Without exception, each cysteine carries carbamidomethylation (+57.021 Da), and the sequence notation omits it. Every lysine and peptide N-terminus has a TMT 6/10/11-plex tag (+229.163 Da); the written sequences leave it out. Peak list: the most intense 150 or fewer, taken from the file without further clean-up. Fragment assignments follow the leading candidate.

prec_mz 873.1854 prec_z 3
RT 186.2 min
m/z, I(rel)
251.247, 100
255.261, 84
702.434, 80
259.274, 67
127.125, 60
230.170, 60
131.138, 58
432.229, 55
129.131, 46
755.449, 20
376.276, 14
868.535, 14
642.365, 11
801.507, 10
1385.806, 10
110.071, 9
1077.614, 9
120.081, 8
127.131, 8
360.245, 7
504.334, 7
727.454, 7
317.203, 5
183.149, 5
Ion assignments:
376.276	y1
504.334	y2
702.434	y4
801.507	y5
1077.614	y7
317.203	b1
432.229	b2
642.365	b4
755.449	b5
868.535	b6
727.454	a5
120.081	Imm-F
230.170	cleaved tag
127.125	tag reporter
127.131	tag reporter
129.131	tag reporter
131.138	tag reporter
Top candidate: SDPILISLKDEFVPTQK
Match confidence: 99%
Chemical formula: C112[13C]12H204N23[15N]3O34
Mass error: -0.1 ppm
From protein: Coronin-1B/1C/6 (MGAL_10B050757, A0A8B6EMU2)
Position in protein: 173-189
Stretches of unproven order: P3-I4, S7-D10, E11-F12, P14-T15

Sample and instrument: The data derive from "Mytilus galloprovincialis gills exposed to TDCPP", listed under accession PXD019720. Sample from Mytilus galloprovincialis. Conditions of this sample: run type: fraction series; material: gills; mixed conditions: control, solvent control (acetone) and TDCPP 10 µg/L at 7 and 28 days; extract: high pH reversed-phase peptide fraction; fraction: fraction 6. Digestion: trypsin. The instrument used was LTQ Orbitrap Elite.